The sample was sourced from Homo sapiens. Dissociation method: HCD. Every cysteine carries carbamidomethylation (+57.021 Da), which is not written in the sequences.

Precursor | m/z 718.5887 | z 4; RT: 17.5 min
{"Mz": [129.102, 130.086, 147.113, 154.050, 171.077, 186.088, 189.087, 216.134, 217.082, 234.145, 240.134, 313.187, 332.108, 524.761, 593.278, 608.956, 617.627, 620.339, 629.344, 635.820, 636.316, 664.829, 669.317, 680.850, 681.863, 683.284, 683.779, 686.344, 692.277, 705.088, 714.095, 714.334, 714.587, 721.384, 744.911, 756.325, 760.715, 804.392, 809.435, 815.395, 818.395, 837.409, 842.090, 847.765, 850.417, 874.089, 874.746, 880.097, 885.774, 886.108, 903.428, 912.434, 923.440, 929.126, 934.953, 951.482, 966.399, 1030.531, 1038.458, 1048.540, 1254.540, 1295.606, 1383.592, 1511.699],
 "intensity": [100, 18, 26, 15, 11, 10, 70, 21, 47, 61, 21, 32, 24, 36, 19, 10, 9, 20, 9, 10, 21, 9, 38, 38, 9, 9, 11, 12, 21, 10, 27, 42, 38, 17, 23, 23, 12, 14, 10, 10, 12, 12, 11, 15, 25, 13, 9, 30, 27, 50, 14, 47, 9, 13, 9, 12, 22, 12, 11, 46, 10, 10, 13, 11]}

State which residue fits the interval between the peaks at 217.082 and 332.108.
The two peaks differ by 115.026; this matches aspartate (D), residue mass 115.027.

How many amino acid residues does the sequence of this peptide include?
Peptide length = 24 residues.

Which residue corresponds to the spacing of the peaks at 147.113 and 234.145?
The spacing comes out at 87.032. That corresponds to serine (S), residue mass 87.032.

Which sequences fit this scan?
SEDFDRSECKEKPSKPTEKTEESK
Estimated probability: 99%
Could also be: -

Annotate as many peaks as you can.
129.102 → y1-H2O
130.086 → y1-NH3
147.113 → y1
189.087 → a2
216.134 → y2-H2O
217.082 → b2
234.145 → y2
313.187 → int(KPS)
332.108 → b3
524.761 → y9^2+
593.278 → y5
680.850 → y12^2+
692.277 → b11^2+
714.095 → p-H2O^4+
714.334 → p-NH3^4+
714.587 → p-NH3^4+ isotope
756.325 → b12^2+
850.417 → y7

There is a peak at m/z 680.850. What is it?
The peak at m/z 680.850 comes from y12^2+, that is, the last 12 residues (PSKPTEKTEESK), charge 2+.

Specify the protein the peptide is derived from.
Calpastatin (CAST, P20810), residues 373 to 396.